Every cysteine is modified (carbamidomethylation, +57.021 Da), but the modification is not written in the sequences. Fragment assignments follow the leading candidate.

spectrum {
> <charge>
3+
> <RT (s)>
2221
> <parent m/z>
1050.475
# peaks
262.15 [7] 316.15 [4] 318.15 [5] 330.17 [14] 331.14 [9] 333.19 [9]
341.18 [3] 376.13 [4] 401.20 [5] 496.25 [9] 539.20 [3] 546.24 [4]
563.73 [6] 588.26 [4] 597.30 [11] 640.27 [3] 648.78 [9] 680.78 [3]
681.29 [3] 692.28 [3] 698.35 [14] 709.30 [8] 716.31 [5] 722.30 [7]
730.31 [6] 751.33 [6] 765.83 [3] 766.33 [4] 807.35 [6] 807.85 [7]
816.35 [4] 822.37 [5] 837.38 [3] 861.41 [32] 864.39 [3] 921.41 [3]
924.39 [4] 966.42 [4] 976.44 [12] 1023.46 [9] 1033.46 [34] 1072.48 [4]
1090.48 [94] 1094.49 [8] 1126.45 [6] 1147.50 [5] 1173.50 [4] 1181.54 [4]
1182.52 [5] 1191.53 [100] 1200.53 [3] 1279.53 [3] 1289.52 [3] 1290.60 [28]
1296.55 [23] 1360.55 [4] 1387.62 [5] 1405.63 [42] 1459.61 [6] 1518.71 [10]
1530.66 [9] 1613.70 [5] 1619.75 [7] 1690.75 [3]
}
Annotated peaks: 1191.53 y11, 1090.48 y10, 1405.63 y13, 1033.46 y9, 861.41 y7, 1290.60 y12, 1296.55 b12, 698.35 y6, 330.17 int. TLD, 976.44 y8, 597.30 y5, 1518.71 y14, 496.25 y4, 333.19 y3, 1023.46 b9, 1530.66 b14, 648.78 b12++, 331.14 b3, 709.30 b6, 1094.49 b10, 1619.75 y15, 807.85 b15-NH3++, 262.15 y2, 807.35 b15-H2O++, 1459.61 b13, 730.31 b13++, 1387.62 y13-H2O, 1613.70 b15-H2O, 816.35 b15++, 376.13 int. CTN, 766.33 b14++ 13C, 1181.54 b11, 546.24 b5, 640.27 b12-NH3++, 765.83 b14++, 692.28 b6-NH3, 1279.53 b12-NH3, 921.41 b17-H2O++
Best candidate: AVCTNYKGEASDYATLDVTGGDYTTYASR
Certainty: 99%
PTMs: only the fixed ones; Share of listed intensity explained: 84%; Cleavages seen: 22 of 28; Observed mass: 3148.403 Da; Order not fixed by the main ion series: A1-C3, T4-N5, K7-E9, S28-R29

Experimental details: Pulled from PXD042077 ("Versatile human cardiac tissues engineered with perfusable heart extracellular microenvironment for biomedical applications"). Organism: Sus scrofa domesticus. Decellularized porcine heart extracellular matrix (HEM) hydrogel, used as a scaffold for engineered human cardiac tissues, was profiled by bottom-up proteomics. The design tests reproducibility across production batches from one donor (A#1–A#3) and across different donor hearts (A, B, C). Sample conditions: material: decellularized heart extracellular matrix hydrogel. The proteins underwent trypsin digestion. Precursors were fragmented using HCD; instrument: Q Exactive HF.